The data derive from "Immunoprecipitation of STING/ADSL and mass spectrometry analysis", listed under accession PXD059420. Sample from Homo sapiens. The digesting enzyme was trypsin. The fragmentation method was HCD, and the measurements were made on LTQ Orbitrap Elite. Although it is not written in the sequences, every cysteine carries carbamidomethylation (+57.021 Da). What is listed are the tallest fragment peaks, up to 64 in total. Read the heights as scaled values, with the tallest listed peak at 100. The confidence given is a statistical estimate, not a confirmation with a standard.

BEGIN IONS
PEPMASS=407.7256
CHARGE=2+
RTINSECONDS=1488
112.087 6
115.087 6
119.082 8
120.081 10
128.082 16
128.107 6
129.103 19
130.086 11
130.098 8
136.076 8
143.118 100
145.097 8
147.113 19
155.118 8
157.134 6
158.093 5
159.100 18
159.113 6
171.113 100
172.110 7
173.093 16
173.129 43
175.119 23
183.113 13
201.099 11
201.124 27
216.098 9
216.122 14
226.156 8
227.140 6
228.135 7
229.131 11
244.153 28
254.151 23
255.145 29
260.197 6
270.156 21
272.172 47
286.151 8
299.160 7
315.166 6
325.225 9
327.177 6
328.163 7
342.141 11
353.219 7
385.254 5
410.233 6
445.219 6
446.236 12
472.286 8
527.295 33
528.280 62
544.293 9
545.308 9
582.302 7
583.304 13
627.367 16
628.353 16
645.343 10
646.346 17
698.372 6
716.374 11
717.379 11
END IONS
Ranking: unassigned
Precursor neutral mass: 813.437 Da